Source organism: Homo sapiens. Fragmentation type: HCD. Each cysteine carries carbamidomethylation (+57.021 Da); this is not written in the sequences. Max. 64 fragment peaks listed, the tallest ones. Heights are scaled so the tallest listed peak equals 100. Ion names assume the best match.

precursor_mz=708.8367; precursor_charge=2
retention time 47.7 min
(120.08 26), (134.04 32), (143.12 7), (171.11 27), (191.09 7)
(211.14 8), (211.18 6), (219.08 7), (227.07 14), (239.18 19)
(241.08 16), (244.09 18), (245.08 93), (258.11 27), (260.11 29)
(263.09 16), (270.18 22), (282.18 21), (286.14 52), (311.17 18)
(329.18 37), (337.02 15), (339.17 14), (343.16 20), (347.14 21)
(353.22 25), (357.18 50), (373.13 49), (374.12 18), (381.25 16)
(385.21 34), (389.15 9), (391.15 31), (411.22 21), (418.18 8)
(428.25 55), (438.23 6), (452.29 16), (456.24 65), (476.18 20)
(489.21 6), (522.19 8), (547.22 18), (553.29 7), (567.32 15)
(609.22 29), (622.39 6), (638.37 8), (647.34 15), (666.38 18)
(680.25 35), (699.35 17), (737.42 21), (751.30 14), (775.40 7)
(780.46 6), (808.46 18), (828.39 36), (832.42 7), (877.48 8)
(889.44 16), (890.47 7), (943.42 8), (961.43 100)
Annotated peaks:
y1 +D 134.04
y2 +E 263.09
y3 +Q 391.15
y4 +M 522.19
y5 +S 609.22
y6 +A 680.25
y7 +A 751.30
y9 +PL 961.43
b2 +VA 171.11
b3 +D 286.14
b4 +G 343.16
b5 +L 456.24
b7 +PL 666.38
b8 +A 737.42
b9 +A 808.46
y2-H2O 245.08
y3-H2O 373.13
y3-NH3 374.12
y9-H2O 943.42
b5-H2O 438.23
b10-H2O 877.48
a2 143.12
a5 428.25
a9 780.46
internal SM-CO 191.09
internal LP 211.14
internal SM 219.08
internal ADG 244.09
internal QE 258.11
internal MQ 260.11
internal PLA 282.18
internal SMQ 347.14
internal PLAA 353.22
internal ADGL 357.18
internal GLPL 381.25
internal MQE 389.15
internal ASMQ 418.18
internal SMQE 476.18
Interpretation: VADGLPLAASMQED
ID confidence: very high
PTMs: none
Calculated mass: 1415.6602 Da
Share of listed intensity explained: 70%
Bond coverage: 11 of 13
Protein match: Vesicle-trafficking protein SEC22b (SEC22B, O75396)
Location: 10-23
Precursor neutral mass: 1415.659 Da
Residues whose order the peaks leave open: V1-A2, P6-L7